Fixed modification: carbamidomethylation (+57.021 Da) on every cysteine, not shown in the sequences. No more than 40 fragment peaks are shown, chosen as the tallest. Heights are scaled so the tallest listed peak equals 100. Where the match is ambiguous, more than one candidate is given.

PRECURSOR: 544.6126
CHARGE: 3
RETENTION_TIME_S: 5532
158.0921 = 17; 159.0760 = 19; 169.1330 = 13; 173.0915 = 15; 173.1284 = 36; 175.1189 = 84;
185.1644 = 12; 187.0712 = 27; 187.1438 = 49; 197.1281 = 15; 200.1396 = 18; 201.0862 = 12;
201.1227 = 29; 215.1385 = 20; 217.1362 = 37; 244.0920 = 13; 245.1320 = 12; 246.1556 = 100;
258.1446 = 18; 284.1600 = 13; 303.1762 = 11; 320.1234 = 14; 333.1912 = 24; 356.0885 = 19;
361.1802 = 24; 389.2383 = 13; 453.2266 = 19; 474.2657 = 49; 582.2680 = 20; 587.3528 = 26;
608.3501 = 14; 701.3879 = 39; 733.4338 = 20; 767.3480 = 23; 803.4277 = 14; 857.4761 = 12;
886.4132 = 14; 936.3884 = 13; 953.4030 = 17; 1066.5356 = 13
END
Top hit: TTNEDTLGVNIIDAR
Estimated probability: 99%
Elemental formula: C67H114N20O27
Mass error: -0.2 ppm
Matched intensity: 37%
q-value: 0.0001
Source protein: Agmatinase (speB-3, Q5LQM1)
Protein positions: 204-218
Taxon: Ruegeria pomeroyi
Measured neutral mass: 1630.816 Da
Fragment annotation: 175.12 = y_1+ | 246.16 = y_2+ | 361.18 = y_3+ | 474.27 = y_4+ | 587.35 = y_5+ | 701.39 = y_6+ | 857.48 = y_8+ | 158.09 = y_1-NH3+

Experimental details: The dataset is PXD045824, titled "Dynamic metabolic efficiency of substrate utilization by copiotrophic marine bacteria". Organisms in this study: Alteromonas macleodii and Ruegeria pomeroyi DSS-3. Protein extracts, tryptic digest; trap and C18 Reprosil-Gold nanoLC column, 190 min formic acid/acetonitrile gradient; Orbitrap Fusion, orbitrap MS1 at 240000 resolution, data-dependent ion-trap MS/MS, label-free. Experimental condition: strain: DSS-3; material: cells; medium: acetate. Digestion protease: trypsin. Instrument for these spectra: Orbitrap Fusion.